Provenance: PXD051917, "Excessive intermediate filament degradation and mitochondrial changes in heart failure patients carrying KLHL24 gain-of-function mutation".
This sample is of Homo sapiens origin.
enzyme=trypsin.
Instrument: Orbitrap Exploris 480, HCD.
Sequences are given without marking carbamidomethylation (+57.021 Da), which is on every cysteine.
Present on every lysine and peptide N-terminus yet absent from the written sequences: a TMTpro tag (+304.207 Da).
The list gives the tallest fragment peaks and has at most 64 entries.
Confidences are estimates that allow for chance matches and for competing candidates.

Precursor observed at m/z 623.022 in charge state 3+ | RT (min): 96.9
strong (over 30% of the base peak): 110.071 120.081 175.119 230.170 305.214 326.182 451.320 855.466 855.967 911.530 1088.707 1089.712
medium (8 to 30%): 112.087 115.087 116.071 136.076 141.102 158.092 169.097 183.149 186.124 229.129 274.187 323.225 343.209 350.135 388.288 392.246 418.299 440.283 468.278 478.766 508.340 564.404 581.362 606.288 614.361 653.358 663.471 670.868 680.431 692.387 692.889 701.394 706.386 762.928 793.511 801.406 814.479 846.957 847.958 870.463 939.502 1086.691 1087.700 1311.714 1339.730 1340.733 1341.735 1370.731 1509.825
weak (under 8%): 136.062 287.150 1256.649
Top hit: SFGGFRPLSSALPAR (99%)
Modifications: only the fixed ones | Formula: C79[13C]7H136N22[15N]2O22 | Explained intensity: 42% | Source protein: Zinc finger protein 219 (ZNF219, Q9P2Y4) | Residues whose order the peaks leave open: F2-G4, F5-R6, P13-A14
Fragment assignments:
y1	175.119
y3	343.209
y6	614.361
y7	701.394
y8	814.479
y9	911.530
b1	392.246
b4	653.358
b6(2+)	478.766
b10	1340.733
b10(2+)	670.868
b11(2+)	706.386
b12(2+)	762.928
y1-17	158.092
y2-17	229.129
y3-17	326.182
y13-17	1311.714
b6-17	939.502
R-17 immonium	112.087
F immonium	120.081
intact tag	305.214
b10 13C	1341.735